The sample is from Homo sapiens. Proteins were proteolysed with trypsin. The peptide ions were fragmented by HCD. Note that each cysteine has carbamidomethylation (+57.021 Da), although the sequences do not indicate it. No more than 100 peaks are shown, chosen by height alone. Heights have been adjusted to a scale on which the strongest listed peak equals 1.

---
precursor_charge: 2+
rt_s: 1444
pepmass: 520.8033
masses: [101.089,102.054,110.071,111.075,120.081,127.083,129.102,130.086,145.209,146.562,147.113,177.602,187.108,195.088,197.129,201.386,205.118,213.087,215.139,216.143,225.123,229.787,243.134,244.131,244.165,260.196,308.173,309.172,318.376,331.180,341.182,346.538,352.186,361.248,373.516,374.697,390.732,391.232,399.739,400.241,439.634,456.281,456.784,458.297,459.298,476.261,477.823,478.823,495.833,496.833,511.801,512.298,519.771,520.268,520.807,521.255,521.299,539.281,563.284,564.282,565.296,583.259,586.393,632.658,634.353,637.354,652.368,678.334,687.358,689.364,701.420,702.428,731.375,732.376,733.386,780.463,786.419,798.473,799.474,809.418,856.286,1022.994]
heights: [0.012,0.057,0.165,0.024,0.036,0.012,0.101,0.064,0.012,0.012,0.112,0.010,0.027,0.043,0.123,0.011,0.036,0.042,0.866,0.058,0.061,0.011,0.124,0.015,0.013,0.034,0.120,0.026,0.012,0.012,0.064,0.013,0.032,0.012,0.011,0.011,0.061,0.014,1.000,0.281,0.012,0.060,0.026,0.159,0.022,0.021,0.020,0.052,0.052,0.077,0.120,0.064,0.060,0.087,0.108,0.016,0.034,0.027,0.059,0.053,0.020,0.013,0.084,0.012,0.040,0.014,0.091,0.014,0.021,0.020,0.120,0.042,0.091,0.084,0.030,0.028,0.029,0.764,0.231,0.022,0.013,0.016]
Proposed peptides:
1. ELPDKPTIK (near certain, 99%)
Modified residues: none
Share of listed intensity explained: 74%
Bond coverage: 8 of 8
Fragment annotation: a1+ 102.054, y1-H2O+ 129.102, y1-NH3+ 130.086, y1+ 147.113, int PD 213.087, a2+ 215.139, a2+ 13C 216.143, b2-H2O+ 225.123, b2+ 243.134, int DK 244.131, y2+ 260.196, int PDK 341.182, y3+ 361.248, y7-H2O++ 390.732, y7-H2O++ 13C 391.232, y7++ 399.739, y7++ 13C 400.241, y8++ 456.281, y8++ 13C 456.784, y4+ 458.297, y4+ 13C 459.298, p-H2O++ 511.801, p-H2O++ 13C 512.298, p++ 520.807, int PDKPT 539.281, b5-H2O+ 565.296, y5+ 586.393, int PDKPTI 652.368, y6+ 701.420, y6+ 13C 702.428, y7-H2O+ 780.463, y7+ 798.473, y7+ 13C 799.474